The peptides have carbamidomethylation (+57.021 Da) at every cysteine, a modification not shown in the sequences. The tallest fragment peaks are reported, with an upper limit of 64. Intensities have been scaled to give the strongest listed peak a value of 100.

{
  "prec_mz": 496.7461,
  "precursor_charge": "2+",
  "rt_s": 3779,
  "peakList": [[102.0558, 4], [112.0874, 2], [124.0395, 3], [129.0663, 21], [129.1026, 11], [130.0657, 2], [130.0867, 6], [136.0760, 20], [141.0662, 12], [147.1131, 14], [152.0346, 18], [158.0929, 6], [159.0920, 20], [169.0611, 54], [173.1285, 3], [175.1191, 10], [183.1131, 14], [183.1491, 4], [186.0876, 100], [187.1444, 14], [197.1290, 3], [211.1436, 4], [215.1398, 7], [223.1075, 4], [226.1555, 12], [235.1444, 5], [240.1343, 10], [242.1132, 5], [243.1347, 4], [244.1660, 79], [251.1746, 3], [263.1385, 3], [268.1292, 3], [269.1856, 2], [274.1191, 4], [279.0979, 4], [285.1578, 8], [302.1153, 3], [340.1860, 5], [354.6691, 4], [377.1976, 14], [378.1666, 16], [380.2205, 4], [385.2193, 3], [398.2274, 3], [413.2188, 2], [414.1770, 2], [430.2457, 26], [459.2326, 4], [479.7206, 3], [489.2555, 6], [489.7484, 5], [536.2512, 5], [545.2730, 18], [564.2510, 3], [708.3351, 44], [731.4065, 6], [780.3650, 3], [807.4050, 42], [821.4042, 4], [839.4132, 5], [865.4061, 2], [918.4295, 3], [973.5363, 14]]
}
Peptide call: GQVYDWPK
ID confidence: firm
Modifications: none; Calculated mass: 991.4763 Da; Matched intensity: 68%; Backbone bonds with an ion: 6 of 7; Stretches of unproven order: G1-Q2
Annotated peaks:
186.0876 b2
244.1660 y2
169.0611 b2-NH3
708.3351 y5
807.4050 y6
430.2457 y3
159.0920 W immonium
136.0760 Y immonium
545.2730 y4
378.1666 internal VYD
147.1131 y1
226.1555 y2-H2O
129.1026 y1-H2O
285.1578 b3
158.0929 a2
130.0867 y1-NH3
235.1444 internal VY-CO
279.0979 internal YD
459.2326 y7-H2O 2+
354.6691 y5 2+
274.1191 internal DW-CO
918.4295 y7-NH3
302.1153 internal DW
263.1385 internal VY
268.1292 b3-NH3
413.2188 y3-NH3

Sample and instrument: Digestion: trypsin. How were the spectra acquired? On Q Exactive HF, using HCD.